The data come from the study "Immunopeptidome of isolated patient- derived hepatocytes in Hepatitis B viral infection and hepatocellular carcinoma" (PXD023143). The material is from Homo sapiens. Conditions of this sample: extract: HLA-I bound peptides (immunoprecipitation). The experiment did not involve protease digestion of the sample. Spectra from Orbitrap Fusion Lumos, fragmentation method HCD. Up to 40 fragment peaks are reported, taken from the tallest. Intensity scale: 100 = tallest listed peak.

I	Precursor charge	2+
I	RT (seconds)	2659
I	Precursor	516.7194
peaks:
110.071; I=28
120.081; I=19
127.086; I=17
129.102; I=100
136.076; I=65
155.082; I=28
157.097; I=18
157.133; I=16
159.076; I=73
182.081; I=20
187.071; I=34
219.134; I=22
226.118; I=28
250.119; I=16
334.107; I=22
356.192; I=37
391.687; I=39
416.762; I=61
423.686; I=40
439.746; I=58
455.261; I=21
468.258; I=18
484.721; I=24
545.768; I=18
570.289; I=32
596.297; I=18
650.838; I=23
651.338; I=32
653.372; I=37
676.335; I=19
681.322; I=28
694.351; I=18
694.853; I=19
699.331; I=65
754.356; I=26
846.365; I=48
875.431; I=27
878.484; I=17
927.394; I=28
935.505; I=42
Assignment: DAM[Oxidation]EDVHSL 99%
Modifications: oxidation on M3; Elemental formula: C41H65N11O18S; Calculated mass: 1031.4230 Da; Precursor mass error: +1.2 ppm; Matched intensity: 39%; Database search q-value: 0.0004; Species: Homo sapiens; Order not fixed by the main ion series: D1-A2, S8-L9
Assigned peaks: 110.07 = imm(H), 159.08 = a2, 187.07 = b2, 219.13 = y2, 334.11 = b3, 356.19 = y3, 391.69 = y7-CH4SO 2+, 423.69 = y7 2+, 455.26 = y4, 484.72 = p-CH4SO 2+, 570.29 = y5, 681.32 = y6-H2O, 699.33 = y6, 846.37 = y7